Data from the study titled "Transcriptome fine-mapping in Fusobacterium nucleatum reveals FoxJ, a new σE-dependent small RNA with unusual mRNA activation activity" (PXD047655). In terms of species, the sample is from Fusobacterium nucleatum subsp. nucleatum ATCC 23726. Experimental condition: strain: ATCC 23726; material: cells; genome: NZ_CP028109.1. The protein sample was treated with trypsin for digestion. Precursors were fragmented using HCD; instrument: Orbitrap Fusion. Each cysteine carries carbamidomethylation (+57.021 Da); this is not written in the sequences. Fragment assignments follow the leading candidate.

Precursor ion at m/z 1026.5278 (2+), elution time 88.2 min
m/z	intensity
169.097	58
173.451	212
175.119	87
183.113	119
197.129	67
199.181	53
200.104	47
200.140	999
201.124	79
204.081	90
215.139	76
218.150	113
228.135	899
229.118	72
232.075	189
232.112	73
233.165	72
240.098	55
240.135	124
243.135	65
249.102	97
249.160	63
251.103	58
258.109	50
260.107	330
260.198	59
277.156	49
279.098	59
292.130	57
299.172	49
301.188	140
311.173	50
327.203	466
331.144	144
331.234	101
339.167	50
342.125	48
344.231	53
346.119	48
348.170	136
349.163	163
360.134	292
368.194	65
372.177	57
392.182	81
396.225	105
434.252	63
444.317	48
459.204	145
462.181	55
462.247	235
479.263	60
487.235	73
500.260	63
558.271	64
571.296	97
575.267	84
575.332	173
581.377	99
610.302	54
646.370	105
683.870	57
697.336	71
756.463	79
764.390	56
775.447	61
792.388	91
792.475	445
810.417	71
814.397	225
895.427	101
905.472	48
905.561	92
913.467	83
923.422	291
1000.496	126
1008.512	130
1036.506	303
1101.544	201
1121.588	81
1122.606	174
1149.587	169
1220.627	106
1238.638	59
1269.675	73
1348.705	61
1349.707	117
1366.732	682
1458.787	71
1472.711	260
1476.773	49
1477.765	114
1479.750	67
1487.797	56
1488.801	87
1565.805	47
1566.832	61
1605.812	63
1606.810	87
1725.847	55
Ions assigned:
218.150 y2
331.234 y3
444.317 y4
581.377 y5
792.475 y7
905.561 y8
1122.606 y10
1269.675 y11
1366.732 y12
683.870 y12^2+
1725.847 y15
228.135 b2
327.203 b3
487.235 b4
558.271 b5
201.124 y2-NH3
775.447 y7-NH3
1349.707 y12-NH3
1477.765 y13-NH3
200.140 a2
331.144 VCA internal
349.163 PNH internal
360.134 CAQ internal
459.204 VCAQ internal
462.181 PFGC internal
462.247 LPNH internal
575.267 PFGCL internal
575.332 PNHII internal
646.370 PNHIIA internal
First choice: NIVCAQPFGCLPNHIIAK
Match probability: 0.99
PTMs: only the fixed ones
Formula: C91H146N26O24S2
Monoisotopic mass: 2051.0445 Da
Precursor mass error: -1.7 ppm
Bond coverage: 13 of 17
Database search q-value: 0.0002
From protein: 2-hydroxyglutaryl-CoA dehydratase (HMPREF0397_0892, D5RCF7)
Position in protein: 340-357